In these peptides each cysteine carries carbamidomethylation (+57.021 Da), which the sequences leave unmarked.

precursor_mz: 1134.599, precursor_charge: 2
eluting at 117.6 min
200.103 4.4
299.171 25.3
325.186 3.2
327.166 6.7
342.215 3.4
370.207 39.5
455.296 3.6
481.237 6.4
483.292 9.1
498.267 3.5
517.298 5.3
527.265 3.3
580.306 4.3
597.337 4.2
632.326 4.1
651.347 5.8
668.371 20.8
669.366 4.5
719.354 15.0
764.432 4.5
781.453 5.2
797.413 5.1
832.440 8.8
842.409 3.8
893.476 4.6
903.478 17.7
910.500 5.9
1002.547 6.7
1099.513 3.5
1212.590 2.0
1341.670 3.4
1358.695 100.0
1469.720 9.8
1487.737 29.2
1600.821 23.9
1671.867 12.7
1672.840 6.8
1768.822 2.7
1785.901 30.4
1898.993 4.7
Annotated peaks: y4 at 517.298; y5 at 632.326; y6 at 719.354; y7 at 832.440; y8 at 903.478; y9 at 1002.547; y12 at 1358.695; y13 at 1487.737; y14 at 1600.821; y15 at 1671.867; y16 at 1785.901; y17 at 1898.993; b3 at 299.171; b4 at 370.207; b5 at 483.292; b6 at 597.337; b7 at 668.371; b8 at 781.453; b9 at 910.500; y12-17 at 1341.670; y13-18 at 1469.720; b6-17 at 580.306; b7-17 at 651.347; b8-17 at 764.432; b9-17 at 893.476; a4 at 342.215; a5 at 455.296; int. QA at 200.103; int. PQMVA at 527.265
Interpretation: AVQAINALEPQMVALSDEQLK
Match confidence: confident
Other candidates: none close
Modifications: none
Elemental formula: C98H166N26O33S
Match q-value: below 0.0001
Protein match: Protein translocase subunit SecA (secA, Q9LCT3)
Precursor neutral mass: 2267.183 Da
Residues the ladder does not order: A1-Q3, P10-M12, E18-K21

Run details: Sampled organism(s): Pseudomonas aeruginosa PAO1. Experimental condition: strain: PAO1; material: cell lysate; medium: iron-starvation medium. The sample was digested using trypsin. The measurements were made on Q Exactive.